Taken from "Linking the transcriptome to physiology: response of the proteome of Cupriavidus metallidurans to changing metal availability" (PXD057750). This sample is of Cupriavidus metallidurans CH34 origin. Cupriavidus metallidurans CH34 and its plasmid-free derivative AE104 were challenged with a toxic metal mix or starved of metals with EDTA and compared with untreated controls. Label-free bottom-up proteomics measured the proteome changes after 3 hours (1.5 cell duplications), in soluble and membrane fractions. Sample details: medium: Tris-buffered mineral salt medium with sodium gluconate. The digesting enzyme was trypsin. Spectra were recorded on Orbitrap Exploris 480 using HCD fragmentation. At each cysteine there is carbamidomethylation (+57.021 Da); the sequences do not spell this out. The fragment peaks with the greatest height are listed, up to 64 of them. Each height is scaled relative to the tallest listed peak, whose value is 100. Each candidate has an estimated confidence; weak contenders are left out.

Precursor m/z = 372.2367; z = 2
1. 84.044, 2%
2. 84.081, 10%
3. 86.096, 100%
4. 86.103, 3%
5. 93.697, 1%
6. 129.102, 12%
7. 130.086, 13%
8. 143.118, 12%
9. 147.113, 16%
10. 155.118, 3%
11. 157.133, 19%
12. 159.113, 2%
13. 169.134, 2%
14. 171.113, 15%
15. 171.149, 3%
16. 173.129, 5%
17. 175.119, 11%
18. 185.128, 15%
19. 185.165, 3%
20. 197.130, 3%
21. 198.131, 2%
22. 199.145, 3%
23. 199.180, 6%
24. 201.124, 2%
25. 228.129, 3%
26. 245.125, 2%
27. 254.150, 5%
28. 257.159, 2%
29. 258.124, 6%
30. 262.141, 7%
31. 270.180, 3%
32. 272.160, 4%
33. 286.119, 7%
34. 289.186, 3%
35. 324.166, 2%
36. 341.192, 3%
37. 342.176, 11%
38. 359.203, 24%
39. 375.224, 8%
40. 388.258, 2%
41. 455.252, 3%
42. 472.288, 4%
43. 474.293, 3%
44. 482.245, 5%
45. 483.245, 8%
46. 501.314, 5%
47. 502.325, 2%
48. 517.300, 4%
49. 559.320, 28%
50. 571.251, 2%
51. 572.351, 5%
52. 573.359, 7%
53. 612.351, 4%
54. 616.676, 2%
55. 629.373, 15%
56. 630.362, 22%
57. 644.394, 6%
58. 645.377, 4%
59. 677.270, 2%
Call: VAVVLDK
Estimated probability: 0.99
Backbone bonds with an ion: 6 of 6; Protein match: Flavin reductase-like, FMN-binding protein (Rmet_2978, Q1LJ25); Residues: 51-57; Organism: Cupriavidus metallidurans; Order not fixed by the main ion series: none
Annotated peaks:
84.081 imm(K-NH3)
86.096 imm(L/I)
129.102 y1-H2O
130.086 y1-NH3
143.118 a2
147.113 y1
171.113 b2
262.141 y2
270.180 b3
375.224 y3
474.293 y4
573.359 y5
644.394 y6